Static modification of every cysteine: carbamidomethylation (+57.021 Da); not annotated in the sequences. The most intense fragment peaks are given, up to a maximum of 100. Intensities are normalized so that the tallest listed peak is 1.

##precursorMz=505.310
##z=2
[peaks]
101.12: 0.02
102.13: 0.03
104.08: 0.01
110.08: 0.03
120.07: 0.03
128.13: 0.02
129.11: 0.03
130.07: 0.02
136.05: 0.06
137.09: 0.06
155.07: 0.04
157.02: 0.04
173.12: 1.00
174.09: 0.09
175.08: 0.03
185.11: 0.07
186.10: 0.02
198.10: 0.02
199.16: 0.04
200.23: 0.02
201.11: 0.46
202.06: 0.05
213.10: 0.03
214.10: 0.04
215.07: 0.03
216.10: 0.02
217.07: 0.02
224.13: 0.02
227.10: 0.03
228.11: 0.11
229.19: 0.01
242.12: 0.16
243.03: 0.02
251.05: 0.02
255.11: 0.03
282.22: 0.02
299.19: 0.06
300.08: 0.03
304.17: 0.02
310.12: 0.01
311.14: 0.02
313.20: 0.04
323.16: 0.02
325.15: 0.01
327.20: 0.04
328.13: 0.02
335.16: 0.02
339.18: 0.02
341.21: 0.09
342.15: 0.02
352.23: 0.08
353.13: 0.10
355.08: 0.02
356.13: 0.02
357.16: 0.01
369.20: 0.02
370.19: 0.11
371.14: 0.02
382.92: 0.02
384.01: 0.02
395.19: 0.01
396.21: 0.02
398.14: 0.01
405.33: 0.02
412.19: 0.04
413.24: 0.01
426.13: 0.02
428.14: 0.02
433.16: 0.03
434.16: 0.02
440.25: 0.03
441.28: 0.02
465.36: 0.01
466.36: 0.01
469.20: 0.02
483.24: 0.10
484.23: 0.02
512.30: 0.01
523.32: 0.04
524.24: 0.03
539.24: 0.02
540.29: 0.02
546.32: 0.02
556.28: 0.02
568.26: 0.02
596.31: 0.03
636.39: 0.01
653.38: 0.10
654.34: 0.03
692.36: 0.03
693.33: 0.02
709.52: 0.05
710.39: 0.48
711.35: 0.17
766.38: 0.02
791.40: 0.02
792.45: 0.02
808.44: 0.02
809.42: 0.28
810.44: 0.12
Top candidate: SLVGGLLQSK(+8) 99%
Calculated monoisotopic mass: 1008.6059 Da; Source protein: Nuclear pore complex protein Nup98-Nup96 (NUP98, P52948); Residues: 1043-1052; Protein's organism: Homo sapiens; Measured neutral mass: 1008.605 Da; Order not shown by the fragments: S1-L2
Peak annotations: 155.07 y1, 173.12 a2, 201.11 b2, 242.12 y2, 327.20 y6^2+, 352.23 y3-H2O, 353.13 y3-NH3, 370.19 y3, 371.14 y3 isotope, 483.24 y4, 484.23 y4 isotope, 596.31 y5, 653.38 y6, 654.34 y6 isotope, 692.36 y7-H2O, 710.39 y7, 711.35 y7 isotope, 791.40 y8-H2O, 809.42 y8, 810.44 y8 isotope

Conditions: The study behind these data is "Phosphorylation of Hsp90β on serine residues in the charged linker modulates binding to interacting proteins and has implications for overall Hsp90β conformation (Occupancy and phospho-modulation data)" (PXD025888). The sample originates from Homo sapiens. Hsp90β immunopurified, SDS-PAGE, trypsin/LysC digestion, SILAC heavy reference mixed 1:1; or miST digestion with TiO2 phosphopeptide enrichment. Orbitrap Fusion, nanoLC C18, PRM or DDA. The experiment used Orbitrap Fusion as its mass spectrometer. Expect fragment mass errors of up to 0.5 m/z.